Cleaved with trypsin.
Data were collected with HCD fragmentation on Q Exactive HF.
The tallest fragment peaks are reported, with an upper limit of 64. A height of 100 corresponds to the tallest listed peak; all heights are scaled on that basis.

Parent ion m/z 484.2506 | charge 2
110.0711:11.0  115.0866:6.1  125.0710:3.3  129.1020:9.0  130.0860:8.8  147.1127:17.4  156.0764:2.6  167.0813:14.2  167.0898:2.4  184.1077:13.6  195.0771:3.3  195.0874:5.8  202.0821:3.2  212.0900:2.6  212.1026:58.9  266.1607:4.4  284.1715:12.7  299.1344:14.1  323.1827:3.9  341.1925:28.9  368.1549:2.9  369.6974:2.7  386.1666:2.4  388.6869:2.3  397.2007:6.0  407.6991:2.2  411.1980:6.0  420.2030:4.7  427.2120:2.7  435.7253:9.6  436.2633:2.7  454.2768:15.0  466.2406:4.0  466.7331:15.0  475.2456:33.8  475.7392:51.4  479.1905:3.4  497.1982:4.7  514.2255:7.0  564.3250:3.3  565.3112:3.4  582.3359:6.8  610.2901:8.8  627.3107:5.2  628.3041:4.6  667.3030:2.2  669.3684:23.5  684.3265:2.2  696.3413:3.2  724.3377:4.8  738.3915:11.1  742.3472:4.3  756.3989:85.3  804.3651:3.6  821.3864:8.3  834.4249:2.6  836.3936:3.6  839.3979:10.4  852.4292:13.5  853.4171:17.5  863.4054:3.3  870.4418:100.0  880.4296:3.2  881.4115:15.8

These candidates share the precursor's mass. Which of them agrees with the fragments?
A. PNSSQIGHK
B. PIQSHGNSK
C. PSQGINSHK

A
The counts of b and y ions that match are 17 for A, 5 for B and 7 for C.

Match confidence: confident
Annotation:
y1	147.11
y2	284.17
y3	341.19
y4	454.28
y5	582.34
y6	669.37
y7	756.40
y8	870.44
y8(2+)	435.73
b2	212.10
b3	299.13
b4	386.17
b5	514.23
b6	627.31
b7	684.33
b8	821.39
b8(2+)	411.20
y1-H2O	129.10
y1-NH3	130.09
y2-H2O	266.16
y3-H2O	323.18
y4-H2O	436.26
y5-NH3	565.31
y7-H2O	738.39
y7-H2O(2+)	369.70
y8-H2O	852.43
y8-NH3	853.42
y8-NH3(2+)	427.21
b2-NH3	195.08
b4-H2O	368.15
b5-NH3	497.20
b7-NH3	667.30
b8-NH3	804.37
a2	184.11
p-H2O(2+)	475.25
p-NH3(2+)	475.74
int(GH)	195.09
int(NS)	202.08
imm H	110.07